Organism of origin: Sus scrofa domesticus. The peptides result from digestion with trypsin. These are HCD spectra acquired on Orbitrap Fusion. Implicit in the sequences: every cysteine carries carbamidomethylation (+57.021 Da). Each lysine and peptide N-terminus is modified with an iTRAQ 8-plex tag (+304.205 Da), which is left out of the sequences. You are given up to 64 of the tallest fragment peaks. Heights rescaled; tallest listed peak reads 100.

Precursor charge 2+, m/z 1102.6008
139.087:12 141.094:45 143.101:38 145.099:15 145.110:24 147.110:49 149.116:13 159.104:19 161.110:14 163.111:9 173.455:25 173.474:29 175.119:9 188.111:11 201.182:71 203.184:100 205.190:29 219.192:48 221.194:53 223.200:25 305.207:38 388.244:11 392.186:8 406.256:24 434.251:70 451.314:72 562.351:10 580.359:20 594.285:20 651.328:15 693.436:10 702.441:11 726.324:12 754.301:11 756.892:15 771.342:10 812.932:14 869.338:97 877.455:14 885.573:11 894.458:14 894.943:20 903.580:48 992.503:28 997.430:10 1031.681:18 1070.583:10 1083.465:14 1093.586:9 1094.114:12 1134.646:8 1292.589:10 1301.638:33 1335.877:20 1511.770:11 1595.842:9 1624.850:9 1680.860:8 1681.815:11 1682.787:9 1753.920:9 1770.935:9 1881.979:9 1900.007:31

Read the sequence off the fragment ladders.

For precursor m/z 1102.6008 and charge 2+: neutral mass 2203.187 Da.

Starting from water plus a proton (19.018), the y series reads from the C-terminus:
y1 451.314: +432.296 = K(+304.21)
y2 580.359: +129.045 = E
y3 693.436: +113.077 = L/I
y5 903.580: +210.144 = possibly L/I + P (order not shown)
y6 1335.877: +432.297 = K(+304.21)
From: last y ion; to: whole peptide (MH+); difference: 868.32 = a gap, left open

b ladder, starting at 1.007 for a proton, read from the N-terminus:
b1 434.251: +433.244 = E with the terminal +304.21
b2 594.285: +160.034 = C(+57.02)
b3 754.301: +160.016 = C(+57.02)
b4 869.338: +115.037 = D
b5 1301.638: +432.300 = K(+304.21)
b7 1511.770: +210.132 = possibly L/I + P (order not shown)
b8 1624.850: +113.080 = L/I
(MH+ - H2O) less the final b ion: 561.33 = possibly E + K(+304.21) (order not shown)

From these steps alone: ECCDK[210.132 Da]LEK. Each L may be isoleucine.

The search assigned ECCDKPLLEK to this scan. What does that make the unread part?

210.132: PL, 210.137 by calculation
The whole peptide comes to 2203.211 Da, against 2203.187 measured.

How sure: 99%
Fragment assignments: 451.314 y1+; 580.359 y2+; 693.436 y3+; 903.580 y5+; 1335.877 y6+; 1770.935 y9+; 434.251 b1+; 594.285 b2+; 754.301 b3+; 869.338 b4+; 1301.638 b5+; 651.328 b5++; 1511.770 b7+; 1624.850 b8+; 812.932 b8++; 1753.920 b9+; 877.455 b9++; 562.351 y2-H2O+; 885.573 y5-H2O+; 406.256 a1+; 726.324 a3+; 1093.586 parent-H2O++; 1094.114 parent-NH3++